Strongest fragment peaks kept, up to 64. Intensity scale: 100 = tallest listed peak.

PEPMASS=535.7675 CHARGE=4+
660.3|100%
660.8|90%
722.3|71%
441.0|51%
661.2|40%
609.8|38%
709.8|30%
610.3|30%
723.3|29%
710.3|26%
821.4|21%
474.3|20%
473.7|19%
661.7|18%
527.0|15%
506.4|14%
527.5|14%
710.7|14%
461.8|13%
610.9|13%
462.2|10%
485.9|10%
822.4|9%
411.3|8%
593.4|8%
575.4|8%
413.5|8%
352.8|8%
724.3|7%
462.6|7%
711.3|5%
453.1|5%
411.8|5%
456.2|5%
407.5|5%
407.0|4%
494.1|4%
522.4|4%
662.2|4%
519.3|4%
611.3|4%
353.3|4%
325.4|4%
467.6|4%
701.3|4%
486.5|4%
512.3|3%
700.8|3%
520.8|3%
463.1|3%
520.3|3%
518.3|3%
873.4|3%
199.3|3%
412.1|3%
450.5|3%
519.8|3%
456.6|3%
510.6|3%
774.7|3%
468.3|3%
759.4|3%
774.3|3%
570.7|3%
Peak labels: 411.3 [b5^2], 441.0 [y10^3], 456.2 [y7^2], 461.8 [b6^2], 473.7 [y11^3], 506.4 [b2], 512.3 [y4], 575.4 [b3-H2O], 593.4 [b3], 609.8 [y9^2], 660.3 [y10^2], 709.8 [y11^2], 722.3 [b4], 723.3 [b4 iso1], 821.4 [b5], 822.4 [b5 iso1]
Rank 1: [+229.1629]-IYSEVTC[+57.0215]FFDHVTHR [99%]
Chemical formula: C94[13C]4H143N24[15N]O27S
Mass error: -0.1 ppm
Backbone bonds with an ion: 7 of 14
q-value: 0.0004
From protein: Alpha-mannosidase 2 (MAN2A1, Q16706)
Protein positions: 834-848
Organism: Homo sapiens
Order not shown by the fragments: I1-Y2, C7-F8, F9-H11, V12-R15

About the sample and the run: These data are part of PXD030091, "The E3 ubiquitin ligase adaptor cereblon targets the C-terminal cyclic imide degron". Species listed for the study: Homo sapiens and Bos taurus. Sample details: strain: MM.1S; material: cells. Proteins were cut into peptides with trypsin. Instrument = Orbitrap Fusion Lumos; fragmentation = CID. The fragment scans are low resolution (about ±0.5 m/z).